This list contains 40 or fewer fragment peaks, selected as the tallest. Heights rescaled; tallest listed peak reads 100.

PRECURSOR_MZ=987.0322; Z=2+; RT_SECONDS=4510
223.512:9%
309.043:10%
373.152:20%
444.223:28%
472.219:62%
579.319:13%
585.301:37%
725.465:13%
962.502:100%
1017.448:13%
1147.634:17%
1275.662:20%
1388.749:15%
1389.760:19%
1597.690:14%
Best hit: [-17.0265]-QGFGVLLEAIPSAQYLQR, 90%
Theoretical neutral mass: 1972.0418 Da; Intensity explained: 81%; Bond coverage: 6 of 17; Source protein: Small ribosomal subunit protein bS6m (FUG_LOCUS477401, A0A4U9EPI7); Precursor neutral mass: 1972.050 Da
Annotated peaks:
ion	m/z
b4	373.152
a5	444.223
b5	472.219
y4	579.319
b6	585.301
y8	962.502
y11	1275.662
y12	1388.749
y12+i	1389.760

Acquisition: The sample comes from Fusarium graminearum. Sample details: extract: stress granule-enriched fraction. Proteins were cut into peptides with trypsin. MS/MS acquired on Q Exactive.